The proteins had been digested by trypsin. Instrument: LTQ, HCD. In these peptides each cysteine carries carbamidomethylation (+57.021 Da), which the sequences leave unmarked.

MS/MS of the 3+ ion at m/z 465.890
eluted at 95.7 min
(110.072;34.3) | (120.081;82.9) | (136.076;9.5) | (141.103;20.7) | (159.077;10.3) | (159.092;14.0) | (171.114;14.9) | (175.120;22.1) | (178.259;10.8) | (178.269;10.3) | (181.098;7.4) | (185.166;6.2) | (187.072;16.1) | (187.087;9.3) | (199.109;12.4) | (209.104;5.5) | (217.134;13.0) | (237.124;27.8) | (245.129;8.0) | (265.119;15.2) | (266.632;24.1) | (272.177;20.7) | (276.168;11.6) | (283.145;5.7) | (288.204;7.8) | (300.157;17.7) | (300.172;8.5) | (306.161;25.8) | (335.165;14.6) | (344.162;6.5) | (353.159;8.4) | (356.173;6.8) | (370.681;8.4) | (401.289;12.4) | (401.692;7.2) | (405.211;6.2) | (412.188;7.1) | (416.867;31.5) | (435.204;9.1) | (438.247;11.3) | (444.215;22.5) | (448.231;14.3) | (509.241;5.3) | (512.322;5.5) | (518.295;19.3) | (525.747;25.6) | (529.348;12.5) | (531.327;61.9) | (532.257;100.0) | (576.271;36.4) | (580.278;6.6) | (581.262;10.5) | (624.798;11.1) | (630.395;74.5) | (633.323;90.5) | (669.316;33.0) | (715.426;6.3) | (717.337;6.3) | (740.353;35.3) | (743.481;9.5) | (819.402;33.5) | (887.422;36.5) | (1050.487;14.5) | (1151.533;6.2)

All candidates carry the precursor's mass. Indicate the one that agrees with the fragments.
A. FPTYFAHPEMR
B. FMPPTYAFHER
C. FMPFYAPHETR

Chosen: A (FPTYFAHPEMR).

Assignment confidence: 99%
Assigned peaks:
| m/z | ion |
|---|---|
| 175.120 | y1 |
| 306.161 | y2 |
| 435.204 | y3 |
| 532.257 | y4 |
| 266.632 | y4(2+) |
| 669.316 | y5 |
| 335.165 | y5(2+) |
| 740.353 | y6 |
| 370.681 | y6(2+) |
| 887.422 | y7 |
| 444.215 | y7(2+) |
| 1050.487 | y8 |
| 525.747 | y8(2+) |
| 1151.533 | y9 |
| 576.271 | y9(2+) |
| 624.798 | y10(2+) |
| 416.867 | y10(3+) |
| 245.129 | b2 |
| 509.241 | b4 |
| 217.134 | a2 |
| 171.114 | int PT-CO |
| 181.098 | int PT-H2O |
| 199.109 | int PT |
| 209.104 | int AH |
| 237.124 | int TY-CO |
| 265.119 | int TY |
| 356.173 | int FAH |
| 412.188 | int TYF |
| 580.278 | int PTYFA |
| 717.337 | int PTYFAH |
| 110.072 | H immonium |
| 120.081 | F immonium |
| 136.076 | Y immonium |
Further peaks fit a co-eluting peptide: LWDIETR, charge 2, m/z 466.75; its peaks: y2 276.168, b2 300.172, y3 405.211, y4 518.295, y5 633.323, y6 819.402